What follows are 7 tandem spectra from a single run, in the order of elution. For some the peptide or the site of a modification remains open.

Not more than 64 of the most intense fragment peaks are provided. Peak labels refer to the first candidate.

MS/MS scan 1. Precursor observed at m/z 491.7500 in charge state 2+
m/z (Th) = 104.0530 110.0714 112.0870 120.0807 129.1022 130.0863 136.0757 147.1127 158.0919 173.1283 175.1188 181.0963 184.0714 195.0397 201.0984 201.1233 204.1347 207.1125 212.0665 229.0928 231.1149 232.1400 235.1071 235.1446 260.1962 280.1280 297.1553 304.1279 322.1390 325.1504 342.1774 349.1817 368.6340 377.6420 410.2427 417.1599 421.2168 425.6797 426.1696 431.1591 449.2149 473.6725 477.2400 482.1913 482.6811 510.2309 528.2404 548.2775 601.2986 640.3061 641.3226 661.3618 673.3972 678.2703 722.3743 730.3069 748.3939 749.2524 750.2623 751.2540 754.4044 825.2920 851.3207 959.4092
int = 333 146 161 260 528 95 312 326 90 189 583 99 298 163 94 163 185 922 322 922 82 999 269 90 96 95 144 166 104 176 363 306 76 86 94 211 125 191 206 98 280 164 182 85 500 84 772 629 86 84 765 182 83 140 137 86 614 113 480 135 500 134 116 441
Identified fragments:
207.1125: a2+
548.2775: y5+
748.3939: y7+
175.1188: y1+
235.1071: b2+
120.0807: immonium F
661.3618: y6+
477.2400: y4+
304.1279: b3-H2O+
112.0870: immonium R-NH3
322.1390: b3+
158.0919: y1-NH3+
Peptide: SFSIASSQR
Confidence in the match: good
Mods: none
Chemical formula: C41H67N13O15
Bonds covered: 5 of 8
Protein: NADPH-dependent diflavin oxidoreductase 1 (AXG93_3556s1130, A0A176WJC7)
Organism: Marchantia polymorpha

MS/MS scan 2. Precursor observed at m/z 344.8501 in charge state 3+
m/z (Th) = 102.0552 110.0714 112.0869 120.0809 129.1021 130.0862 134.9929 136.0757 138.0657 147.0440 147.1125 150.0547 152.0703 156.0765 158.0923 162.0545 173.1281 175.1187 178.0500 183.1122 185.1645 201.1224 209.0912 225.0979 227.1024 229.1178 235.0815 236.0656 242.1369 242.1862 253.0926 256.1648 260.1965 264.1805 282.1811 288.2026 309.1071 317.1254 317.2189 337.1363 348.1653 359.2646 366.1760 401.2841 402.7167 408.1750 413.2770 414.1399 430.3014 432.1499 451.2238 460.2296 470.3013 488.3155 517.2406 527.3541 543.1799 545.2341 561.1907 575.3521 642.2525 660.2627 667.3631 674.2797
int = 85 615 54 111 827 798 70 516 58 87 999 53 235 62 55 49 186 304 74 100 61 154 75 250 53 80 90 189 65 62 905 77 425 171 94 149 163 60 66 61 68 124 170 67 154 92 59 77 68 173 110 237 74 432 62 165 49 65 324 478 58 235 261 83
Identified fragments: none made
Peptide: none found

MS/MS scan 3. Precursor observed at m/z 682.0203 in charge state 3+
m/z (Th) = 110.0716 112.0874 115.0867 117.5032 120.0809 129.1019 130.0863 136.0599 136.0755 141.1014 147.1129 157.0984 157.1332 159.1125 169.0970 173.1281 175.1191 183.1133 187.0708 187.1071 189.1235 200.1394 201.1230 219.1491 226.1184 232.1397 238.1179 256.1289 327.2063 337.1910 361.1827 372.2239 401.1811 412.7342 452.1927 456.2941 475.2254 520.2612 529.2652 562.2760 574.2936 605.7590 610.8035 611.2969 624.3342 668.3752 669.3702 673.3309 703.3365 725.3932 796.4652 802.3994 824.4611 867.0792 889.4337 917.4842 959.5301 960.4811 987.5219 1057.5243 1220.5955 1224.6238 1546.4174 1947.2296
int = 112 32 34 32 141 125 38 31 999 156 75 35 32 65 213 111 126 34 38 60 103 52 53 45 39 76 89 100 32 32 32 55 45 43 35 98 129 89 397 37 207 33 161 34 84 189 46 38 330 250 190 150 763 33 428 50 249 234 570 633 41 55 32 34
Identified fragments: none made
Peptide: not identified

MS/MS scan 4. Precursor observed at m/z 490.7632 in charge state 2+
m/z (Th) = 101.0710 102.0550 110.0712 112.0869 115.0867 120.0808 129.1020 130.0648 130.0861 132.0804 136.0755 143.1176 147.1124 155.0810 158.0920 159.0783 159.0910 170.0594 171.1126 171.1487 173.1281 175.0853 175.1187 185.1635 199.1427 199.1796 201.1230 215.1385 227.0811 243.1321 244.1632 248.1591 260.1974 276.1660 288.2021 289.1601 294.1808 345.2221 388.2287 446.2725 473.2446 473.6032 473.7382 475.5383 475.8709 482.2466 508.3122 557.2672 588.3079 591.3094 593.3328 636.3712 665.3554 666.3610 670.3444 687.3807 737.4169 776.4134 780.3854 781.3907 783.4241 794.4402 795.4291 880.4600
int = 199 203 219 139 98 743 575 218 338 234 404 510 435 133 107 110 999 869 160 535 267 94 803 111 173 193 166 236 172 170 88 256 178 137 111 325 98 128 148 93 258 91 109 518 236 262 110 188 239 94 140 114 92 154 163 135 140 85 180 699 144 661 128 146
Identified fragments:
159.0910: immonium W
120.0808: immonium F
794.4402: y7+
129.1020: y1-H2O+
147.1124: y1+
130.0861: y1-NH3+
482.2466: p-NH3++
248.1591: y2+
101.0710: immonium Q
737.4169: y6+
636.3712: y5+
508.3122: y4+
Peptide: WGTQFLTK
Confidence in the match: good
Mods: none
Chemical formula: C47H69N11O12
Bonds covered: 6 of 7
Protein: DUF7906 domain-containing protein (AXG93_745s1040, A0A176VSH4)
Organism: Marchantia polymorpha

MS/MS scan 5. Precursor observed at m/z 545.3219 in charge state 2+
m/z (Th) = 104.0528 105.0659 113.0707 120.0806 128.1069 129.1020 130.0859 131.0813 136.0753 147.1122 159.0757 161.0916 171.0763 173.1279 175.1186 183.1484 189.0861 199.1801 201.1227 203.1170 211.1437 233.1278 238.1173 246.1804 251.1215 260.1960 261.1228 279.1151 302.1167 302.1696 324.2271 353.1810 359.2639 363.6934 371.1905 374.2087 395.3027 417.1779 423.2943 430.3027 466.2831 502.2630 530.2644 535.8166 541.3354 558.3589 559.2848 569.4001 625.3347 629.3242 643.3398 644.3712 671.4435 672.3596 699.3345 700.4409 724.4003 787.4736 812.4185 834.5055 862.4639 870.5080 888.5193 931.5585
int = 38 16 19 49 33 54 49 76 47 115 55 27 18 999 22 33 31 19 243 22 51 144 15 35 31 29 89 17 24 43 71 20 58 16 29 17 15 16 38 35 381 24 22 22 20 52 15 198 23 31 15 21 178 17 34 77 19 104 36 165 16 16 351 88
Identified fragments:
466.2831: y8++
671.4435: y6+
834.5055: y7+
147.1122: y1+
931.5585: y8+
131.0813: a2+
159.0757: b2+
129.1020: y1-H2O+
558.3589: y5+
130.0859: y1-NH3+
136.0753: immonium Y
430.3027: y4+
260.1960: y2+
502.2630: int PYLQ
541.3354: y5-NH3+
374.2087: int PYL
238.1173: b3-H2O+
559.2848: int PYLQG
Peptide: ASPYLQGLLK
Confidence in the match: good
Mods: none
Chemical formula: C51H84N12O14
Bonds covered: 7 of 9
Protein: Uncharacterized protein (AXG93_2891s1440, A0A176WM54)
Organism: Marchantia polymorpha

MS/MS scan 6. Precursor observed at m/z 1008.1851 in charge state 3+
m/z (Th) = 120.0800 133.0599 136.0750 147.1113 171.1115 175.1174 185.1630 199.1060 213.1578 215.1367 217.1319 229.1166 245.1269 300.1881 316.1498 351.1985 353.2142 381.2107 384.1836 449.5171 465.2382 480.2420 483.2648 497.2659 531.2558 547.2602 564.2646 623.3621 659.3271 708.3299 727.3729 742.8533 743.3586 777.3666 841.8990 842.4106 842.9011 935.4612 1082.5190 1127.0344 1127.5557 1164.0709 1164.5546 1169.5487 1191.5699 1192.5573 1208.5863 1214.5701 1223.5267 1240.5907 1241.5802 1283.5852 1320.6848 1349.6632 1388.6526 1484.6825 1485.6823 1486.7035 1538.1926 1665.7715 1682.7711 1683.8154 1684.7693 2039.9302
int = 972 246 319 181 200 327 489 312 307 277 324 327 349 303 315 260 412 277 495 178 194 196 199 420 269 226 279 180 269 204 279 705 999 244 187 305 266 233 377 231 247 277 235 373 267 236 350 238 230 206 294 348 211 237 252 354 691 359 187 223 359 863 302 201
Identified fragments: none made
Peptide: no confident match

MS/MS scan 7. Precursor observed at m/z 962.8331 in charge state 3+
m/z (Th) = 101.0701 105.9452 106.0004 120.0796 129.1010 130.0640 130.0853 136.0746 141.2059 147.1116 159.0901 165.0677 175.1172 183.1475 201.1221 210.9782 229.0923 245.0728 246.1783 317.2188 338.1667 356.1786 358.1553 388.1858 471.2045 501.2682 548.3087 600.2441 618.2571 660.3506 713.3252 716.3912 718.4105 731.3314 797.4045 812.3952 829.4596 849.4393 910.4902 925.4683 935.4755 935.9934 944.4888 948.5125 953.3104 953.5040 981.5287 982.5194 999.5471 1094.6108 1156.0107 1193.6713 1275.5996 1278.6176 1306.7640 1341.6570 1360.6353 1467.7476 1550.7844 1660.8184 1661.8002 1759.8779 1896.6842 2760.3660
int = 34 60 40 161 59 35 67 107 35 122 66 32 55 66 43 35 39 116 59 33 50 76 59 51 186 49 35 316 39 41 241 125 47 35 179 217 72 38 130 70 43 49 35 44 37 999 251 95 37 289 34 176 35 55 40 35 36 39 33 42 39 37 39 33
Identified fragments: none made
Peptide: no peptide assigned

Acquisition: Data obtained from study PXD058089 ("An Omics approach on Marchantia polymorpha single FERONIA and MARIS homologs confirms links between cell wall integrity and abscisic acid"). Source organism: Marchantia polymorpha. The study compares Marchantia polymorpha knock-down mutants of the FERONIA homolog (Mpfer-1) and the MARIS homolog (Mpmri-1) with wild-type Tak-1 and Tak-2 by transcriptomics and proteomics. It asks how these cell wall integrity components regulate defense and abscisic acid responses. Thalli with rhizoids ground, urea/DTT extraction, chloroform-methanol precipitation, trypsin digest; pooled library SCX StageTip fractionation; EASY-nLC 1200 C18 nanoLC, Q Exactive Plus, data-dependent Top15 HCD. Conditions of this sample: run type: fraction series; material: thallus with rhizoids; pooled conditions: Tak-1, Tak-2, Mpfer-1, Mpmri-1; extract: strong cation exchange fractionation; fraction: SCX fraction 8. Proteins were cut into peptides with trypsin. MS instrument: Q Exactive Plus | fragmentation: HCD.